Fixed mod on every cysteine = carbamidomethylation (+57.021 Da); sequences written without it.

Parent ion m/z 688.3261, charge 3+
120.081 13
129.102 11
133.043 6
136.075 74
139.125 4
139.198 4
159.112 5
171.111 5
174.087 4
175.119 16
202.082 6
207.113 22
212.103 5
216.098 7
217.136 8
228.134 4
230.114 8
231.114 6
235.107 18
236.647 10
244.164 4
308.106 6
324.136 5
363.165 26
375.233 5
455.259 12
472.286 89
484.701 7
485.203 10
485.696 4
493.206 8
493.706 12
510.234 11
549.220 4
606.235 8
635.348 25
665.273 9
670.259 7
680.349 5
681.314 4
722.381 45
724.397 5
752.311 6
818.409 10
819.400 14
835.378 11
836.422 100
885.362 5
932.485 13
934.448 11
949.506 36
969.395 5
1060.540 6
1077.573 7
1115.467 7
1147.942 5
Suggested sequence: YAQFCTNTQINSYPTVR (very high)
Calculated monoisotopic mass: 2061.9578 Da | Matched intensity: 78% | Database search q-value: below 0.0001 | Taxon: Caenorhabditis elegans | Precursor neutral mass: 2061.956 Da
Fragment matches: 120.081 immonium F | 133.043 immonium C(cam) | 136.075 immonium Y | 174.087 internal NS-CO | 175.119 y1 | 202.082 internal NS | 207.113 a2 | 212.103 internal TQ-H2O | 216.098 internal TN | 228.134 y4-NH3++ | 230.114 internal TQ | 235.107 b2 | 236.647 y4++ | 308.106 internal FC | 363.165 b3 | 375.233 y3 | 455.259 y4-NH3 | 472.286 y4 | 493.206 b4-NH3 | 510.234 b4 | 635.348 y5 | 670.259 b5 | 722.381 y6 | 818.409 y7-H2O | 819.400 y7-NH3 | 836.422 y7 | 932.485 y8-NH3 | 949.506 y8 | 1060.540 y9-NH3 | 1077.573 y9

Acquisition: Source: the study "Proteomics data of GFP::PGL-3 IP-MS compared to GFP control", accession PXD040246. The origin of the sample is Caenorhabditis elegans. Experimental condition: material: embryos; treatment: heat stress (26 °C); extract: GFP-Trap immunoprecipitation. Protease for the digest: trypsin. Fragmentation: HCD; instrument: Orbitrap Exploris 480.